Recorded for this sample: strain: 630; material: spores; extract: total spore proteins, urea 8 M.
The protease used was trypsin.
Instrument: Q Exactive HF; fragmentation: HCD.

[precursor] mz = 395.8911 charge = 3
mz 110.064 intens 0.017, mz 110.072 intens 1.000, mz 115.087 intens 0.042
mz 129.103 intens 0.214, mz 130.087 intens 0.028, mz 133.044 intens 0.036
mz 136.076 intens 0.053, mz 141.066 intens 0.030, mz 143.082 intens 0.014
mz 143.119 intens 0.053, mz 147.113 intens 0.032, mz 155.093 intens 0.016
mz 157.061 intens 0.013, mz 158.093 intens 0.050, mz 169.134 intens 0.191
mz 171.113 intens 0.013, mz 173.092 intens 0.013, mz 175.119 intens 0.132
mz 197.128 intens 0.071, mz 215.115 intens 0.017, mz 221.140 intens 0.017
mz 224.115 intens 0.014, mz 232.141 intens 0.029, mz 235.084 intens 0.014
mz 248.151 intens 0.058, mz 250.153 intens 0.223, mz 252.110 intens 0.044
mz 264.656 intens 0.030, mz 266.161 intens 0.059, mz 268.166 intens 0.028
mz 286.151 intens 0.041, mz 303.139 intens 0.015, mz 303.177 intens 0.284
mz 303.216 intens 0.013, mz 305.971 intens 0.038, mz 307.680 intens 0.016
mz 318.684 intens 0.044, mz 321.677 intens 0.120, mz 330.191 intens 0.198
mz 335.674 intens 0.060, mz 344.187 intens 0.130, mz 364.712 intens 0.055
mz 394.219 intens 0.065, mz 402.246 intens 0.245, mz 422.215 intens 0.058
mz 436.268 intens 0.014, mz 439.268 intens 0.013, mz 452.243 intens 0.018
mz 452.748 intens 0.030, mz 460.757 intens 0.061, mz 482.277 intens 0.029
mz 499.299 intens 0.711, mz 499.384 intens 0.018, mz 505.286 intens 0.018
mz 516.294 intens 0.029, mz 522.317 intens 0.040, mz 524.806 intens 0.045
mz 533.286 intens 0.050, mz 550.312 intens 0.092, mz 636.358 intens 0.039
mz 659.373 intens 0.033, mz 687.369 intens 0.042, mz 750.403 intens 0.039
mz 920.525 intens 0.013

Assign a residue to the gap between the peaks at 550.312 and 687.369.
gap=137.057; residue=histidine (H); residue mass=137.059

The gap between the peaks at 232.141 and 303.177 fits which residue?
The gap is 71.036, which matches alanine (A), residue mass 71.037.

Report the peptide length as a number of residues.
It contains 11 residues.

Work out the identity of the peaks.
175.12 y1 +R; 232.14 y2 +G; 303.18 y3 +A; 402.25 y4 +V; 499.30 y5 +P; 250.15 y5++; 636.36 y6 +H; 318.68 y6++; 750.40 y7 +N; 460.76 y9++ +GI; 524.81 y10++ +K; 266.16 b2 +HK; 436.27 b4 +GI; 550.31 b5 +N; 687.37 b6 +H; 344.19 b6++; 158.09 y1-NH3; 215.12 y2-NH3; 286.15 y3-NH3; 482.28 y5-NH3; 452.24 y9-NH3++; 516.29 y10-NH3++; 248.15 b2-H2O; 533.29 b5-NH3; 335.67 b6-NH3++; 522.32 a5; 659.37 a6; 143.12 internal-GI-CO; 169.13 internal-PV-CO; 171.11 internal-GI; 197.13 internal-PV; 224.12 internal-NH-CO; 252.11 internal-NH; 268.17 internal-PVA; 422.22 internal-GINH; 110.07 immonium H

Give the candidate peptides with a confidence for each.
1. HKGINHPVAGR - 99%

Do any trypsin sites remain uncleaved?
The peptide has 1, after K2.

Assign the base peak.
m/z 110.072, ion immonium H, the immonium ion of histidine.

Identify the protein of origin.
Phosphate butyryltransferase (ptb, Q18CK4), residues 226 to 236.